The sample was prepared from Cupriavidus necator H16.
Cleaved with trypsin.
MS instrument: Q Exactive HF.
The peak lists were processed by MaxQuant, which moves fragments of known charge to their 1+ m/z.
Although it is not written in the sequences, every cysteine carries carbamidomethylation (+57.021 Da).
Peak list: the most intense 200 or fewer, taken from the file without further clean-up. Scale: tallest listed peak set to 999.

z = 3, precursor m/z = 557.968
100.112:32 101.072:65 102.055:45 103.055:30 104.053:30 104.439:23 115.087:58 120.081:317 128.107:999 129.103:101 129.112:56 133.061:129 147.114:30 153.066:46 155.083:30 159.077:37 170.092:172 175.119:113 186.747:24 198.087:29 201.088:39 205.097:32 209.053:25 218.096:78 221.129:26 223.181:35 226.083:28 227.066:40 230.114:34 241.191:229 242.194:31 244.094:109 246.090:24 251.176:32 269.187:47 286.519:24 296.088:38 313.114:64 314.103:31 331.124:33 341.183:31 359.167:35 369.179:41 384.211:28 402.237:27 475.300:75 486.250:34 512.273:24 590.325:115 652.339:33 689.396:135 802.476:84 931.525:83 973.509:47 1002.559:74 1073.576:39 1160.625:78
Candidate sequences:
* (+42.01)-LIDQSAAEIVDTAKR (confidence 85%)
Elemental formula: C71H122N20O26; Intensity explained: 61%
Annotated peaks:
Q immonium: 101.072
E immonium: 102.055
a1: 128.107
a1 13C: 129.112
int SA: 159.077
y1: 175.119
int AE: 201.088
int SAA: 230.114
a2: 241.191
a2 13C: 242.194
int DQ: 244.094
b2-H2O: 251.176
b2: 269.187
int DQS-H2O: 313.114
int DQS: 331.124
b3: 384.211
y4: 475.300
b4: 512.273
y5: 590.325
b6-H2O: 652.339
y6: 689.396
y7: 802.476
y8: 931.525
y9: 1002.559
y11: 1160.625